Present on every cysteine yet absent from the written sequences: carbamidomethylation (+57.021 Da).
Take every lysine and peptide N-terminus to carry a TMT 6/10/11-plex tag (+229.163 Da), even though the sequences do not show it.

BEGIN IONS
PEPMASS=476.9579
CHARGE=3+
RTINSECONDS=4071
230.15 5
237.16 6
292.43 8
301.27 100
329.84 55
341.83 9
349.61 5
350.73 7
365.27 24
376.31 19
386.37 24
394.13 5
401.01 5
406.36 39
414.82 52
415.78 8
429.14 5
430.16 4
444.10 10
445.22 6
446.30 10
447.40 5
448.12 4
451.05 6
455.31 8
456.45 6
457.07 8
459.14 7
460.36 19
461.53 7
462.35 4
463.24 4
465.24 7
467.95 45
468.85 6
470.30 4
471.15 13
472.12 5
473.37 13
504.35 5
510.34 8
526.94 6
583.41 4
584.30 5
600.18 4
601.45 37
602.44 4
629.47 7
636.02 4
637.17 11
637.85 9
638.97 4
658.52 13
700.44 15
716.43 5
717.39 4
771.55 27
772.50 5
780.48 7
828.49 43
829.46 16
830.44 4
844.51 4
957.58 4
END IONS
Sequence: AQVTAAGPQK
Posterior probability: 0.99
Modified residues: only the fixed ones; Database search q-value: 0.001
Fragment assignments: 376.31 y1 +K, 504.35 y2 +Q, 601.45 y3 +P, 658.52 y4 +G, 329.84 y4++, 365.27 y5++ +A, 301.27 b1 +A, 629.47 b4 +QVT, 700.44 b5 +A, 350.73 b5++, 771.55 b6 +A, 386.37 b6++, 828.49 b7 +G, 414.82 b7++, 583.41 y3-H2O, 510.34 b3-H2O, 341.83 b5-H2O++, 471.15 parent-H2O+++, 602.44 y3 13C, 772.50 b6 13C, 829.46 b7 13C

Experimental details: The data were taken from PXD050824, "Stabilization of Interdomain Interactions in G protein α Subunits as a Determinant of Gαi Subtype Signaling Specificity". Organism: Homo sapiens. The sample was digested using trypsin. Mass spectrometer Orbitrap Fusion, fragmentation CID. Fragment m/z values are accurate only to about 0.5.